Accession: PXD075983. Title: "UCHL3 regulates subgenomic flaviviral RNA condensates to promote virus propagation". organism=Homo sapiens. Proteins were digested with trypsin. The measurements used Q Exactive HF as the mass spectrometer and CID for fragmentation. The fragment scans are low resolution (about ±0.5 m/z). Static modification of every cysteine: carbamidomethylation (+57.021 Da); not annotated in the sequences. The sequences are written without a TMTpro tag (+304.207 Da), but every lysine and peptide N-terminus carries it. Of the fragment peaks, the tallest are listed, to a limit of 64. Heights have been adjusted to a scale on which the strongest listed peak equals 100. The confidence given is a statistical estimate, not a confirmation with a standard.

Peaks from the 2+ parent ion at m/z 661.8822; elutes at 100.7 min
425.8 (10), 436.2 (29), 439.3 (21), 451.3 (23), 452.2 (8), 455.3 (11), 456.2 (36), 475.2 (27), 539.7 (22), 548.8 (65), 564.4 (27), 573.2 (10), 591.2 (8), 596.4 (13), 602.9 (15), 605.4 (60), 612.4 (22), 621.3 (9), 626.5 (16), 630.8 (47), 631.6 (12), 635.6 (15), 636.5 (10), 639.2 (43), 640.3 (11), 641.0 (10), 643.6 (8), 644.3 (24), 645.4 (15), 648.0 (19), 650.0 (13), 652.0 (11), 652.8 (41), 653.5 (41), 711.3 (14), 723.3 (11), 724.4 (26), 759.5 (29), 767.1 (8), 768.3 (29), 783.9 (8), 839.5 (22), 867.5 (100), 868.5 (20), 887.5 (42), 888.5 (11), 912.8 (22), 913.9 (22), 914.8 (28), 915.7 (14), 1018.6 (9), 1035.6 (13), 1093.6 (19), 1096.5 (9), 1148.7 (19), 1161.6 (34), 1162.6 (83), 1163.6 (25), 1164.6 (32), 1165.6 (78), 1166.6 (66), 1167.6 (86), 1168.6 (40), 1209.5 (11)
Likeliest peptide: MQFGVPLAR (prob. 0.99)
Chemical formula: C54[13C]7H100N14[15N]2O14S; Calculated mass: 1321.7501 Da; Backbone bonds with an ion: 6 of 8; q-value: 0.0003; Protein match: Glutaryl-CoA dehydrogenase, mitochondrial (GCDH, Q92947); Location: 320-328; Species: Homo sapiens; Order not fixed by the main ion series: P6-A8
Assigned peaks: y4 = 456.2; y6 = 612.4; y7 = 759.5; y8 = 887.5; b1 = 436.2; b2 = 564.4; b3 = 711.3; b4 = 768.3; b5 = 867.5; b8 = 1148.7; y4-NH3 = 439.3; a5 = 839.5; precursor-H2O^2 = 652.8; b5 isotope = 868.5; y8 isotope = 888.5